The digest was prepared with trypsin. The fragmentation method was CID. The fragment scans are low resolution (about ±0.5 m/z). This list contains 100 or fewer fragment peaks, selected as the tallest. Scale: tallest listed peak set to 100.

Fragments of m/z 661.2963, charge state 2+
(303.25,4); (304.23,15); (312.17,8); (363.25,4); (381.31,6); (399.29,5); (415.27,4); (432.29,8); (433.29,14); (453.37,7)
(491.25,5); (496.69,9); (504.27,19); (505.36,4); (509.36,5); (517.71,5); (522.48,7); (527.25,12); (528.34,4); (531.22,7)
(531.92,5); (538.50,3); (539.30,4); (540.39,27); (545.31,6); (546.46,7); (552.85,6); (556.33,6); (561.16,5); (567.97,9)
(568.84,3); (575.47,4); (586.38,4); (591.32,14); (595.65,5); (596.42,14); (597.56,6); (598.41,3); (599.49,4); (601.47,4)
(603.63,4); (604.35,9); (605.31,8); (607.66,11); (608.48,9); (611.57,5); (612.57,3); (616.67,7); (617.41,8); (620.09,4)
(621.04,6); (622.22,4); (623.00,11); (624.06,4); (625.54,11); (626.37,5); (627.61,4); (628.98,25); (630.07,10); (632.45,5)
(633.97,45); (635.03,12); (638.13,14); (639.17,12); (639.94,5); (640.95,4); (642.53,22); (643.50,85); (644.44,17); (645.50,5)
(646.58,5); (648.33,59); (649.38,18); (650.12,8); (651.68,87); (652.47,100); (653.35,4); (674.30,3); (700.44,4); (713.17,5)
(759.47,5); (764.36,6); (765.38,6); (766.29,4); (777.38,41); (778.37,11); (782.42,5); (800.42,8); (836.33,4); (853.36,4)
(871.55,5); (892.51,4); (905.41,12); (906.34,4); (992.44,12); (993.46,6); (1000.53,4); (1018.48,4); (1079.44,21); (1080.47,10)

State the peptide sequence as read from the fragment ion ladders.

Since the precursor at m/z 661.2963 has charge 2+, its neutral mass is 1320.578 Da.

We read the y series from the C-terminus, starting from water plus a proton (19.018):
y2 304.23: +285.21 = possibly E + R, or V + W
y3 433.29: +129.06 = E
y4 504.27: +70.98 = A
y5 591.32: +87.05 = S
y6 648.33: +57.01 = G
y7 777.38: +129.05 = E
y8 905.41: +128.03 = K/Q
y9 992.44: +87.03 = S
y10 1079.44: +87.00 = S
From the final y ion to the full peptide (MH+): 242.15 = possibly E + L/I, or K/Q + N

In the b series, reading runs from the N-terminus and begins at a proton (1.007):
b? 545.31: +544.30 = a stretch of undetermined residues
b? 674.30: +128.99 = E
b? 1018.48: +344.18 = a stretch of undetermined residues
Between the last b ion and the whole peptide (MH+ - H2O): 285.09 = possibly E + R, or V + W

Reading, N- to C-terminus: [242.15]SS(K/Q)EGSAE[285.21] (unresolved stretches are given as masses).

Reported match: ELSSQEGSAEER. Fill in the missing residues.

The gap of 242.15 is EL, calculated 242.127.
The gap of 285.21 is ER, calculated 285.144.
Its calculated mass is 1320.579 Da, and the precursor gives 1320.578.

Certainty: 0.99
What each peak is: 304.23 y2, 312.17 b3-H2O, 399.29 b4-H2O, 415.27 y3-H2O, 433.29 y3, 496.69 y9²⁺, 504.27 y4, 505.36 y4+i, 527.25 b5-H2O, 540.39 y10²⁺, 545.31 b5, 591.32 y5, 648.33 y6, 649.38 y6+i, 652.47 precursor-H2O²⁺, 674.30 b6, 777.38 y7, 778.37 y7+i, 800.42 b8-H2O, 905.41 y8, 906.34 y8+i, 992.44 y9, 993.46 y9+i, 1000.53 b10-H2O, 1018.48 b10, 1079.44 y10, 1080.47 y10+i